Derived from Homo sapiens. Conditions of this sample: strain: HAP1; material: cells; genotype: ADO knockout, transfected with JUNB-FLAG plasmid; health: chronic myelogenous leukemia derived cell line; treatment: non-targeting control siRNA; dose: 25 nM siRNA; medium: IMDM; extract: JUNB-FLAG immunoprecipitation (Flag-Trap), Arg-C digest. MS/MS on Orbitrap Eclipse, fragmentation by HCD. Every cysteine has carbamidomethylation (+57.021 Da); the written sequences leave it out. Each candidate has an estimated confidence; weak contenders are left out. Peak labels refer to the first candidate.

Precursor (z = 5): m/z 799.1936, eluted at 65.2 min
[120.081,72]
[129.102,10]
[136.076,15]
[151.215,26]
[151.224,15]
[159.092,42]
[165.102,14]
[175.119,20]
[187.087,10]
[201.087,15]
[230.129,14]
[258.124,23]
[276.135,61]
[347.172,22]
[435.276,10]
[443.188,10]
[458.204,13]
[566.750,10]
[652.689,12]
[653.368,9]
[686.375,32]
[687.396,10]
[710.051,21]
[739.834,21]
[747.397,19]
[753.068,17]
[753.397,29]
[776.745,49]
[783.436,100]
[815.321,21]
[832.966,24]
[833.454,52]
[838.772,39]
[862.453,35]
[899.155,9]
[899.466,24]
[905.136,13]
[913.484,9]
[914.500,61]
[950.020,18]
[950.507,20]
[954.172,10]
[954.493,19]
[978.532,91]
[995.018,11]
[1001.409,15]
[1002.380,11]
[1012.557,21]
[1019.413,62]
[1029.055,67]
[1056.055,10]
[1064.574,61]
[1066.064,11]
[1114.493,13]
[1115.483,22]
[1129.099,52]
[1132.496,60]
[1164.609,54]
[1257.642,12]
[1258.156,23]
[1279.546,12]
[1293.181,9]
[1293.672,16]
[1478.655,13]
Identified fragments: y1 +R = 175.119 | y5 = 687.396 | y8 +PDL = 1012.557 | y13 2+ = 783.436 | y14 2+ +V = 832.966 | y15 2+ +Y = 914.500 | y16 2+ +A = 950.020 | y17 2+ +G = 978.532 | y17 3+ = 652.689 | y18 2+ +T = 1029.055 | y18 3+ = 686.375 | y19 2+ +A = 1064.574 | y19 3+ = 710.051 | y20 2+ +E = 1129.099 | y20 3+ = 753.068 | y21 2+ +A = 1164.609 | y21 3+ = 776.745 | y22 2+ +W = 1257.642 | y22 3+ = 838.772 | y23 2+ +A = 1293.181 | y23 3+ = 862.453 | y24 3+ +Q = 905.136 | y25 3+ +F = 954.172 | b4 = 443.188 | b7 +QED = 815.321 | b9 +FG = 1019.413 | b10 +I = 1132.496 | b13 +FQA = 1478.655 | y19-NH3 2+ = 1056.055 | b9-H2O = 1001.409 | b9-NH3 = 1002.380 | b10-H2O = 1114.493 | b10-NH3 = 1115.483 | int(AE) = 201.087 | int(AW-CO) = 230.129 | int(AW) = 258.124 | int(FQ) = 276.135 | int(FQA) = 347.172 | int(AWAE) = 458.204 | Imm-F = 120.081 | Imm-Y = 136.076 | Imm-W = 159.092 | y20 3+ iso1 = 753.397 | y23 2+ iso1 = 1293.672
Candidate peptides: {"QDAQQEDFGIFQAWAEATGAYVPGRDKPDLPTWKR": 0.99}
Modified residues: none
Chemical formula: C180H263N49O55
Theoretical neutral mass: 3990.9289 Da
Precursor mass error: +0.7 ppm
Matched intensity: 80%
Cleavages seen: 19 of 34
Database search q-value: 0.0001
Protein's organism: Homo sapiens